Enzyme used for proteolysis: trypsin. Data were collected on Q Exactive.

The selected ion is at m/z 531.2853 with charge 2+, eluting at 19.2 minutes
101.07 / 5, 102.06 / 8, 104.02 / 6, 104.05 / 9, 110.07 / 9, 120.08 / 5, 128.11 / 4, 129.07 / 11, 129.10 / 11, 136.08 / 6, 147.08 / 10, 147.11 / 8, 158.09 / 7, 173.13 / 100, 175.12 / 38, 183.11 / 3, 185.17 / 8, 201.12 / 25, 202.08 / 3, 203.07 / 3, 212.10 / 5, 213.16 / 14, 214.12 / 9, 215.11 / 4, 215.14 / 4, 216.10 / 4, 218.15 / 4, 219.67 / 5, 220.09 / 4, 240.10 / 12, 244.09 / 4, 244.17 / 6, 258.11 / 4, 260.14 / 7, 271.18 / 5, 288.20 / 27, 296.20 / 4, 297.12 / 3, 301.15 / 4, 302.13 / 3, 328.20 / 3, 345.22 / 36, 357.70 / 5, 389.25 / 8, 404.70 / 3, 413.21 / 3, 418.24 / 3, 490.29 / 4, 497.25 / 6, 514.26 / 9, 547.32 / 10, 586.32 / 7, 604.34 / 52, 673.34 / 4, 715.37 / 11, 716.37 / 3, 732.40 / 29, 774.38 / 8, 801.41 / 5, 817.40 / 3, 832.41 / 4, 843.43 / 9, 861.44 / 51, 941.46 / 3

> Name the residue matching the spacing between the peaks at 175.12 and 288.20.
Peak-to-peak difference 113.08; matches leucine or isoleucine (L/I), residue mass 113.08.

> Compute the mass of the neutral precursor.
Computed: 1060.556 Da. Method: (m/z − 1.00728) × 2.

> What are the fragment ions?
mz,ion
101.07,imm(Q)
102.06,imm(E)
158.09,y1-NH3+
173.13,a2+
175.12,y1+
183.11,b2-H2O+
201.12,b2+
215.14,int. TL
216.10,int. GGT
240.10,int. EQ-H2O
258.11,int. EQ
271.18,y2-NH3+
288.20,y2+
357.70,y7-H2O++
389.25,y3+
547.32,y5+
604.34,y6+
715.37,y7-NH3+
732.40,y7+
843.43,y8-H2O+
861.44,y8+

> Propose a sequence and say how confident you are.
SIEQGGTTLR
ID confidence: secure

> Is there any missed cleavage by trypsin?
None were missed.